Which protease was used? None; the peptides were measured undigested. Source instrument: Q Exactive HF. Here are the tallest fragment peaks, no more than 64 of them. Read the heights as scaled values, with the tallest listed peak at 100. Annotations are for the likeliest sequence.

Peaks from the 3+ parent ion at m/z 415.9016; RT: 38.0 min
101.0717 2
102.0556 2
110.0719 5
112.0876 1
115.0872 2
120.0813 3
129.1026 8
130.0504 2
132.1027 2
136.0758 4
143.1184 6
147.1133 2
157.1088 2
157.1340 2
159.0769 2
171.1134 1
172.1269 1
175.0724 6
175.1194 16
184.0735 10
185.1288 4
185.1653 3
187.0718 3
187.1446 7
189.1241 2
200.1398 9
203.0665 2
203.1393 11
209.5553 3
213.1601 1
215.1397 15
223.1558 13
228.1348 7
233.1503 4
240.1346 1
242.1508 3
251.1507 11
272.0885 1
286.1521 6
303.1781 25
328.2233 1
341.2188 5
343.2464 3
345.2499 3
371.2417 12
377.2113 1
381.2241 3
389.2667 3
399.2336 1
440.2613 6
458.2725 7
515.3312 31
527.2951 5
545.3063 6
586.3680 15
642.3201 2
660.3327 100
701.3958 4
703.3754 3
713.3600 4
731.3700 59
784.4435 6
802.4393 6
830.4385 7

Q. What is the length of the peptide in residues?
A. The peptide has 11 residues.

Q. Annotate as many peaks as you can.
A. 175.1194 y1, 303.1781 y2, 515.3312 y4, 586.3680 y5, 701.3958 y6, 371.2417 b3, 458.2725 b4, 545.3063 b5, 660.3327 b6, 731.3700 b7, 830.4385 b8, 157.1088 y1-H2O, 286.1521 y2-NH3, 399.2336 y3-NH3, 440.2613 b4-H2O, 527.2951 b5-H2O, 642.3201 b6-H2O, 713.3600 b7-H2O, 343.2464 a3, 703.3754 a7, 802.4393 a8, 143.1184 AV-CO internal, 159.0769 DA-CO internal, 171.1134 AV internal, 175.0724 SS internal, 185.1653 VL-CO internal, 187.0718 DA internal, 187.1446 TI-CO internal, 203.0665 SD internal, 213.1601 VL internal, 215.1397 TI internal, 242.1508 LQ internal, 341.2188 VLQ internal, 101.0717 immonium Q, 112.0876 immonium R-NH3

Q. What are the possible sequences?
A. RTISSDAVLQR
Reliability: near certain, 99%